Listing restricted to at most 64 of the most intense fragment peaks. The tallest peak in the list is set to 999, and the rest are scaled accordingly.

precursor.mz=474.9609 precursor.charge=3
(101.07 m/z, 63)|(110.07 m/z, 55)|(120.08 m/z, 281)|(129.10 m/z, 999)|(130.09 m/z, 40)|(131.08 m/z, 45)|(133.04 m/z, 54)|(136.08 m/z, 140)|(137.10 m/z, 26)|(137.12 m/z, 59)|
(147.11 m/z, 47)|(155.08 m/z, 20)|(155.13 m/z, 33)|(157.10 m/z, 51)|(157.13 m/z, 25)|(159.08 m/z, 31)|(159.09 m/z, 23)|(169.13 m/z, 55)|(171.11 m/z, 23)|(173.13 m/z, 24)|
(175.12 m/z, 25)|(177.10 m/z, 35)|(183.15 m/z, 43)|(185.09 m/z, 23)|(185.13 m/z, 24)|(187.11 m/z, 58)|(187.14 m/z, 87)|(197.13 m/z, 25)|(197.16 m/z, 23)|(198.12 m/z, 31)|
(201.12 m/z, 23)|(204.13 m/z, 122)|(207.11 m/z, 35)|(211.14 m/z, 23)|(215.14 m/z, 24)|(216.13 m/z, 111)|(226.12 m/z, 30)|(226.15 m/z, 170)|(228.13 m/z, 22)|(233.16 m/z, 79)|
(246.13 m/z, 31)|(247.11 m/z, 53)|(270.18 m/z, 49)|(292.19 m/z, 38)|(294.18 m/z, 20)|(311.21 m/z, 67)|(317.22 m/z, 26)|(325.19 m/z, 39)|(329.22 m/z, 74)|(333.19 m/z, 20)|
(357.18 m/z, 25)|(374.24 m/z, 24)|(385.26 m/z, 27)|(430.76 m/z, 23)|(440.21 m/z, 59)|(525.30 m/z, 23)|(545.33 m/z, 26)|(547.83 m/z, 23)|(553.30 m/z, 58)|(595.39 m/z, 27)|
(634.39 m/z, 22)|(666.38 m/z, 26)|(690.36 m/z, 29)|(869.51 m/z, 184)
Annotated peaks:
| m/z | ion |
|---|---|
| 147.11 | y1 +K |
| 187.14 | y3²⁺ +LI |
| 545.33 | y4 +D[+57.0215] |
| 869.51 | y7 +PVQ |
| 547.83 | y9²⁺ +PK |
| 216.13 | b2 +SK |
| 329.22 | b3 +L |
| 129.10 | y1-H2O |
| 130.09 | y1-NH3 |
| 198.12 | b2-H2O |
| 311.21 | b3-H2O |
| 634.39 | b6-NH3 |
| 101.07 | imm. Q |
Ranked matches:
- SKLPKPVQD[+57.0215]LIK	uncertain, 60%
- SKLPKPVQDLIK[+57.0215]	outside chance, 5%
The doubt is over which residue is modified.

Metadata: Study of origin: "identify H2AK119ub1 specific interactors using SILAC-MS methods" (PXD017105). The sample was prepared from Homo sapiens. Sample conditions: strain: HEK293T; material: nuclear extract pull-down; extract: mononucleosome pull-down, in-gel digest; bait: H2AK119ub1 mononucleosome and unmodified H2A mononucleosome mixed. The protease here was trypsin. Which instrument and fragmentation? Q Exactive and HCD.